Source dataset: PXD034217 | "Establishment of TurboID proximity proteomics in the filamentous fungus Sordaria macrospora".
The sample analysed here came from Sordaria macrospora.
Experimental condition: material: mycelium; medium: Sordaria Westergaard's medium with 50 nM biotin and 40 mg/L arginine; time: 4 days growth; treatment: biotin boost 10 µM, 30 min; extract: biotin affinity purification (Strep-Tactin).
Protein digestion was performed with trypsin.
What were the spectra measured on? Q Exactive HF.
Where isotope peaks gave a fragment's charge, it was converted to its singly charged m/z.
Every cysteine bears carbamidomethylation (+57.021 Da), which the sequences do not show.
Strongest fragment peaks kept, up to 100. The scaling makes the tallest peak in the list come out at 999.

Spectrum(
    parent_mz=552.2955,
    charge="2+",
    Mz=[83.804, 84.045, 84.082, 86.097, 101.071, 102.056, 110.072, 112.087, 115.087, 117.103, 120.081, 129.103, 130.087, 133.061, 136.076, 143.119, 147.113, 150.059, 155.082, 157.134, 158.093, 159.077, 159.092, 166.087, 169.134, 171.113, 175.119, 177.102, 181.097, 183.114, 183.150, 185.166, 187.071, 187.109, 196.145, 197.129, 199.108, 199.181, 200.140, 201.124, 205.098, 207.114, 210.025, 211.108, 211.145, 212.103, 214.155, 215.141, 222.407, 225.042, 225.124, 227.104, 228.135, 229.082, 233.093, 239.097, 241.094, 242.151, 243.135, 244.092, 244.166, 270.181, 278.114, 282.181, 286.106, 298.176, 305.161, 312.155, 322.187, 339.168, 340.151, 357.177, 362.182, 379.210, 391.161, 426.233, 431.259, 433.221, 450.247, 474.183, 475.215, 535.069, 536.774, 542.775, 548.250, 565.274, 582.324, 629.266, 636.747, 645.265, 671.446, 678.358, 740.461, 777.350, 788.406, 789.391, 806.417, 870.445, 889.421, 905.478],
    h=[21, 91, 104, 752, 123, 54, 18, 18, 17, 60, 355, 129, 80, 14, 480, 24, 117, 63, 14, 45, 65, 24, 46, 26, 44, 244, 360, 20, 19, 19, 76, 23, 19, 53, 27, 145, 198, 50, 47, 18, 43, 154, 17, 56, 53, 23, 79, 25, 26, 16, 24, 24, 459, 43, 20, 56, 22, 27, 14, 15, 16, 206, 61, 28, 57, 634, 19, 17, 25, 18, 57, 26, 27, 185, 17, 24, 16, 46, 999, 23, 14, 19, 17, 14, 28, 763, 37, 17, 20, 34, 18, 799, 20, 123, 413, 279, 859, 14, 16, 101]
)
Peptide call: (+27.99)-GIVQIDAGFR
Estimated confidence: 90%
Modified residues: formylation on the N-terminus; Share of listed intensity explained: 74%; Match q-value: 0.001; Protein match: Glycosyl transferase family 1 domain-containing protein (SMACR_05699, A0A8S8ZNX9); Residues: 363-372; Species: Sordaria macrospora; Residues whose order the peaks leave open: G1-I2
Annotated peaks: imm(Q-NH3) at 84.045, imm(L/I) at 86.097, imm(Q) at 101.071, imm(R-NH3) at 112.087, imm(F) at 120.081, y1-NH3 at 158.093, internal DA-CO at 159.077, a2 at 171.113, y1 at 175.119, internal GF-CO at 177.102, b2-H2O at 181.097, internal DA at 187.071, b2 at 199.108, internal VQ-CO at 200.140, internal GF at 205.098, internal QI-CO at 214.155, internal VQ at 228.135, internal QI at 242.151, internal DAG at 244.092, a3 at 270.181, b3 at 298.176, y2-NH3 at 305.161, y2 at 322.187, internal QID at 357.177, y3-NH3 at 362.182, y3 at 379.210, internal DAGF at 391.161, b4 at 426.233, y4-NH3 at 433.221, y4 at 450.247, y5-NH3 at 548.250, y5 at 565.274, y6 at 678.358, y7-H2O at 788.406, y7-NH3 at 789.391, y7 at 806.417, y8 at 905.478